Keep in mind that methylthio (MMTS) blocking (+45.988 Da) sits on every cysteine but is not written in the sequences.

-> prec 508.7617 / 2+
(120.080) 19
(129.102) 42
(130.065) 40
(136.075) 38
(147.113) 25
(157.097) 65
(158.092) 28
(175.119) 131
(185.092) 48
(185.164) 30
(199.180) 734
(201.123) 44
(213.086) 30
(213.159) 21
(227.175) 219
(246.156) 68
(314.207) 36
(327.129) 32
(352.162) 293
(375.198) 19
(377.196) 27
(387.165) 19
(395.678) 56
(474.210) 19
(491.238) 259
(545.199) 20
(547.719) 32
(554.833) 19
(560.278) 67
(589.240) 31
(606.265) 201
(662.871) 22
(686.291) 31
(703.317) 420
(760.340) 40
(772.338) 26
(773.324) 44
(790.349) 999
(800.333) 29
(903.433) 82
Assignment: LISPDNMAR
Confidence in the match: secure
Mods: none
Formula: C42H73N13O14S
Calculated monoisotopic mass: 1015.5121 Da
Matched intensity: 90%
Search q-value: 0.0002
Observed mass: 1015.509 Da
Ion assignments:
(120.080) 19 n/a
(129.102) 42 n/a
(130.065) 40 n/a
(136.075) 38 n/a
(147.113) 25 n/a
(157.097) 65 int(SP-CO)
(158.092) 28 y1-NH3
(175.119) 131 y1
(185.092) 48 int(SP)
(185.164) 30 n/a
(199.180) 734 a2
(201.123) 44 int(IS)
(213.086) 30 int(PD)
(213.159) 21 n/a
(227.175) 219 b2
(246.156) 68 y2
(314.207) 36 b3
(327.129) 32 int(PDN)
(352.162) 293 y6 2+
(375.198) 19 n/a
(377.196) 27 y3
(387.165) 19 y7-NH3 2+
(395.678) 56 y7 2+
(474.210) 19 y4-NH3
(491.238) 259 y4
(545.199) 20 n/a
(547.719) 32 n/a
(554.833) 19 n/a
(560.278) 67 n/a
(589.240) 31 y5-NH3
(606.265) 201 y5
(662.871) 22 n/a
(686.291) 31 y6-NH3
(703.317) 420 y6
(760.340) 40 n/a
(772.338) 26 y7-H2O
(773.324) 44 y7-NH3
(790.349) 999 y7
(800.333) 29 n/a
(903.433) 82 y8

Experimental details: In terms of species, the sample is from Marchantia polymorpha. Protein cleavage by trypsin. Note that the data were acquired on Orbitrap Exploris 480 with HCD fragmentation.